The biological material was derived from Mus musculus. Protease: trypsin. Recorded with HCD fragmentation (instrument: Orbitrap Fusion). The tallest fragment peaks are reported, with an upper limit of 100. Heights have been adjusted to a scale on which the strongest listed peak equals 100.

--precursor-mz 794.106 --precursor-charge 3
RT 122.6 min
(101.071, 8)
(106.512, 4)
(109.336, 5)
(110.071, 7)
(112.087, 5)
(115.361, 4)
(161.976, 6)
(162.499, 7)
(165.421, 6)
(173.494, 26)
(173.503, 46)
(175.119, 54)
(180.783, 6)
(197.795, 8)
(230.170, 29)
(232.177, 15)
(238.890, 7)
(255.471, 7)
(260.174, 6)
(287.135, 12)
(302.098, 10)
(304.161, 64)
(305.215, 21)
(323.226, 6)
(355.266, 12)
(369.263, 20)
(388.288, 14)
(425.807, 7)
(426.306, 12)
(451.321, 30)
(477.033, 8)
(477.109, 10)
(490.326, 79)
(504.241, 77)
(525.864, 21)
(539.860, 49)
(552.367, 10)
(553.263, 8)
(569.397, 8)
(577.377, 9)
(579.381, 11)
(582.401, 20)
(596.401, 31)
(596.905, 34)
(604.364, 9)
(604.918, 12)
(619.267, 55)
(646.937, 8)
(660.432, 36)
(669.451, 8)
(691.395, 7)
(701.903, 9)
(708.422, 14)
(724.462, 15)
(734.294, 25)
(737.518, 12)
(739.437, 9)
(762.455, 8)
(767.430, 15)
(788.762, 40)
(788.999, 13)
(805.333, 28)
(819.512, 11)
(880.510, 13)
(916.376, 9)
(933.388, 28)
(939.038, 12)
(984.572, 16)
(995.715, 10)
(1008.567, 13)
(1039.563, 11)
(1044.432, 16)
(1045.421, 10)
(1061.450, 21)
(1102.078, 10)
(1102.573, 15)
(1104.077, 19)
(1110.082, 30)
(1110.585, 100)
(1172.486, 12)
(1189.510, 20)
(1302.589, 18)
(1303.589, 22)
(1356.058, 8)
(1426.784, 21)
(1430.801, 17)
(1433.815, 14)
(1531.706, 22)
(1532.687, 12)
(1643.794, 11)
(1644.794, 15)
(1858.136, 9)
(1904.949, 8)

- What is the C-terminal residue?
  Arginine (R)

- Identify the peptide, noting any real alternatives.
  [TMTpro]-K[TMTpro]IQ[Deamidated]VLQQQADDAEER, 99%

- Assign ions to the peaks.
  101.071 Imm-Q, 112.087 Imm-R-NH3, 175.119 y1, 287.135 y2-NH3, 302.098 internal ADD, 304.161 y2, 305.215 tag ion, 369.263 b1++, 425.807 b2++, 490.326 b3++, 504.241 y4, 539.860 b4++, 596.401 b5++, 596.905 b5++ isotope, 619.267 y5, 660.432 b6++, 724.462 b7++, 734.294 y6, 737.518 b1, 805.333 y7, 916.376 y8-NH3, 933.388 y8, 939.038 b11++, 1044.432 y9-NH3, 1061.450 y9, 1172.486 y10-NH3, 1189.510 y10, 1302.589 y11, 1303.589 y11 isotope, 1643.794 y14, 1644.794 y14 isotope

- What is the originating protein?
  Tropomyosin 3, related sequence 7 (Tpm3-rs7, D3Z2H9), residues 13 to 27 (shared; other genes: 1).